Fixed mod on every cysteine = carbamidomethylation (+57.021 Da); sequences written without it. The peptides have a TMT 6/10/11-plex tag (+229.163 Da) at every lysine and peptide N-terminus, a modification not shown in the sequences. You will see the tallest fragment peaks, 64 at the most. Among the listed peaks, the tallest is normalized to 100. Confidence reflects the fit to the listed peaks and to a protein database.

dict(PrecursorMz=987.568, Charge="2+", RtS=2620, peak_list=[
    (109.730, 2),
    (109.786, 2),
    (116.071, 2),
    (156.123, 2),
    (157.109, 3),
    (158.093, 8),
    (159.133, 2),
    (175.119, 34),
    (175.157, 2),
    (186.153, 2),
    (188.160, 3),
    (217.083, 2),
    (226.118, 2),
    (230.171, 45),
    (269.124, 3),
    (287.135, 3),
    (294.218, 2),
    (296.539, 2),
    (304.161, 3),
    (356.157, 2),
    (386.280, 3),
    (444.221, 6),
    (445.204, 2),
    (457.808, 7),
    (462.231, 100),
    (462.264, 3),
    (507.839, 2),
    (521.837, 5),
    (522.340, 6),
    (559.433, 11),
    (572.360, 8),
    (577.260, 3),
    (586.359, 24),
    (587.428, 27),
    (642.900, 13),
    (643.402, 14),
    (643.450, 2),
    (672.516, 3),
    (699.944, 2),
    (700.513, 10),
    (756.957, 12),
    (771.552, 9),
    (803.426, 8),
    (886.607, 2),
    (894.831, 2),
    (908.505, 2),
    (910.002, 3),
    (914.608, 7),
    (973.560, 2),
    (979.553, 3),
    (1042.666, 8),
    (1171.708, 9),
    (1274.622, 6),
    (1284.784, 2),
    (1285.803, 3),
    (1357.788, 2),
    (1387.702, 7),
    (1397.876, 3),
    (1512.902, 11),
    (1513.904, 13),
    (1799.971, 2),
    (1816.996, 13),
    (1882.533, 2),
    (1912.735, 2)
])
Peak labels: 157.109 is y1-H2O | 158.093 is y1-NH3 | 175.119 is y1 | 217.083 is internal SE | 230.171 is whole tag | 287.135 is y2-NH3 | 304.161 is y2 | 444.221 is y4-H2O | 445.204 is y4-NH3 | 462.231 is y4 | 559.433 is a1 | 577.260 is y5 | 586.359 is b6²⁺ | 587.428 is b1 | 642.900 is b7²⁺ | 643.402 is b7²⁺ 13C | 672.516 is a2 | 700.513 is b2 | 756.957 is b9²⁺ | 771.552 is b3 | 803.426 is y7 | 886.607 is a4 | 914.608 is b4 | 1042.666 is b5 | 1171.708 is b6 | 1274.622 is y11 | 1284.784 is b7 | 1387.702 is y12 | 1397.876 is b8 | 1512.902 is b9 | 1513.904 is b9 13C
Peptide call: KIAE(me)QELLDASER
Conf.: highly likely
Also possible: n/a
Modified residues: methylation on E4 | Chemical formula: C80[13C]8H150N20[15N]2O28 | Explained intensity: 80% | Cleavages seen: 11 of 12 | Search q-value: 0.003

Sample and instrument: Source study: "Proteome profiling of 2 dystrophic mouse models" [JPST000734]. Origin (species): Mus musculus. Sample conditions: strain: C57BL/6 background; material: tibialis anterior muscle; health: mixed: healthy and Duchenne muscular dystrophy models; time: 16 weeks of age; multiplexed genotypes: wild type, mdx, mdx52 (3 mice each); fraction: IEF fraction 69. Protease for the digest: trypsin. Tandem mass spectra were obtained on Q Exactive by means of HCD fragmentation.